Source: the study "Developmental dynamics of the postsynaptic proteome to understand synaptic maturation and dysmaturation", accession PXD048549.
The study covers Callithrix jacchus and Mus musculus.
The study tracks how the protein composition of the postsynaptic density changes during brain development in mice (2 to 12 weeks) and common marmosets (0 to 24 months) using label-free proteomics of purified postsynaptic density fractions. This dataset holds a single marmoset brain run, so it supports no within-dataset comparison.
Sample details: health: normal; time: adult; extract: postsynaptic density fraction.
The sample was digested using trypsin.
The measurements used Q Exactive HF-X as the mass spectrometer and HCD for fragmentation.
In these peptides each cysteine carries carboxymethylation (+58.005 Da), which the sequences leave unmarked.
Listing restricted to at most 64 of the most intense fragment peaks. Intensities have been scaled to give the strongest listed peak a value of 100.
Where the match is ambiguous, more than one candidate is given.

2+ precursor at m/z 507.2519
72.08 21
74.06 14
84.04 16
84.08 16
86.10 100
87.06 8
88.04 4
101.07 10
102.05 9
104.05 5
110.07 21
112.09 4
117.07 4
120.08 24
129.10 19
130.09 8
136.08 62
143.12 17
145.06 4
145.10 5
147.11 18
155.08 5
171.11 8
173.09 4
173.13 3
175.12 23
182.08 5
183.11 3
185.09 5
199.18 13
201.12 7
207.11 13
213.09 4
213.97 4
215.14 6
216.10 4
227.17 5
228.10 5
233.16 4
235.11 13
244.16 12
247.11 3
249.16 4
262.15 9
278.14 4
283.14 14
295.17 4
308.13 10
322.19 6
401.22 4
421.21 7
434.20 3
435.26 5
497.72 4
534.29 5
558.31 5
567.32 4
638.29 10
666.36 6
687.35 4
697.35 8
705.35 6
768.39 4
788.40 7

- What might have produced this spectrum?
  GSTAYLLCK
How sure: confident

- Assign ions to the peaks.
  imm(T) = 74.06 | imm(K-NH3) = 84.08 | imm(L/I) = 86.10 | a2 = 117.07 | y1-H2O = 129.10 | y1-NH3 = 130.09 | imm(Y) = 136.08 | b2 = 145.06 | y1 = 147.11 | b3-H2O = 228.10 | y2 = 308.13 | y3 = 421.21 | y4 = 534.29 | y5 = 697.35 | y6 = 768.39

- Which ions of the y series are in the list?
  y1, y2, y3, y4, y5 and y6.

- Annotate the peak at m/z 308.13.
  Identity of m/z 308.13: y2 - the last 2 residues (CK), charge 1+.